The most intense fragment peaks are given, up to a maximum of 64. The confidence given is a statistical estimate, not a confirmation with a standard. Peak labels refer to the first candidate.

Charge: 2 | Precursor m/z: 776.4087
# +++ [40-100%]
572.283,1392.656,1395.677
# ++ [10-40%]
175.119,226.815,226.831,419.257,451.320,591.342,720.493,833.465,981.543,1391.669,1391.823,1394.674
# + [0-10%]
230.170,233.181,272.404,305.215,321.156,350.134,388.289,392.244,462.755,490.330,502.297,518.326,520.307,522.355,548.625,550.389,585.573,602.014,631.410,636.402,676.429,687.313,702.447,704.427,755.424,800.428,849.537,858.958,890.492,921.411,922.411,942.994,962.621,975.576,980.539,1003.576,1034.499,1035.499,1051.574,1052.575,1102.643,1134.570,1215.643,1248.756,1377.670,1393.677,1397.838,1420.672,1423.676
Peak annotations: y1 +R = 175.119, y4 +AYY = 572.283, y5 +D = 687.313, y7 +AY = 921.411, y8 +L = 1034.499, b1 +(tmtpro)-N = 419.257, b2 +V = 518.326, b3 +L = 631.410, b4 +A = 702.447, b6 +YD = 980.539, b7 +A = 1051.574, y2-NH3 = 321.156, a2 = 490.330, intact tag = 305.215
Likeliest peptide: (tmtpro)-NVLAYDAYYR
Certainty: high
PTMs: a TMTpro tag on the N-terminus | Elemental formula: C66[13C]7H107N15[15N]2O20 | Mass error: -1.6 ppm | Share of listed intensity explained: 20% | Bond coverage: 8 of 9
Probable co-eluting peptide: (tmtpro)-SQAIEGLVK(tmtpro), 2+, precursor 776.98. Ions: y1 = 451.320, b2 = 520.307, y2 = 550.389, b3 = 591.342, b4 = 704.427, y4 = 720.493, b5 = 833.465, y5 = 849.537, b6 = 890.492, y6 = 962.621, b7 = 1003.576, b8 = 1102.643

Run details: Proteins were cut into peptides with trypsin. Recorded on Orbitrap Fusion Lumos.